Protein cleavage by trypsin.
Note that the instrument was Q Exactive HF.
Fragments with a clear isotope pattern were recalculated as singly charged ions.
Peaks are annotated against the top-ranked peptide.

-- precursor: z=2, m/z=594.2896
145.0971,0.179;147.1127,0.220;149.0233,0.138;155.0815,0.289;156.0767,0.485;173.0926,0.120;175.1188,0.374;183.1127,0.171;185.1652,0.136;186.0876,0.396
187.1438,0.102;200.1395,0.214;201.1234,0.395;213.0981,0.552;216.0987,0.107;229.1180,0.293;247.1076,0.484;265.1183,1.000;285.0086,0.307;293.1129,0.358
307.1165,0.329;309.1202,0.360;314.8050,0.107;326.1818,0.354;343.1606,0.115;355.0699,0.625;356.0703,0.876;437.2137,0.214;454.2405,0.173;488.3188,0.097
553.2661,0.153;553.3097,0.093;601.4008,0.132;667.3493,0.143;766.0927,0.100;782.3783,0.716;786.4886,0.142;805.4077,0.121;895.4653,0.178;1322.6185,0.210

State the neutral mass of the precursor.
That works out to 1186.565 Da: (m/z − 1.00728) × 2.

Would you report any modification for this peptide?
No modifications to list.

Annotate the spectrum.
156.0767 (y1 +H) | 213.0981 (y2 +G) | 326.1818 (y3 +L) | 454.2405 (y4 +Q) | 553.3097 (y5 +V) | 667.3493 (y6 +N) | 782.3783 (y7 +D) | 895.4653 (y8 +L) | 293.1129 (b2 +EY) | 437.2137 (y4-NH3) | 265.1183 (a2) | 343.1606 (int LDN)

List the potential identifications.
EYLDNVQLGH
Match probability: 0.99

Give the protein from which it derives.
ATP-binding cassette sub-family D member 3 (Abcd3, P55096), residues 544 to 553.

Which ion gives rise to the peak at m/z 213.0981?
The annotation at m/z 213.0981 is y2, which stands for the last 2 residues (GH), charge 1+.

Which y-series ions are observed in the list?
y1, y2, y3, y4, y5, y6, y7 and y8.

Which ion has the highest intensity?
Identity of m/z 265.1183: a2 - the first 2 residues (EY), charge 1+, minus CO.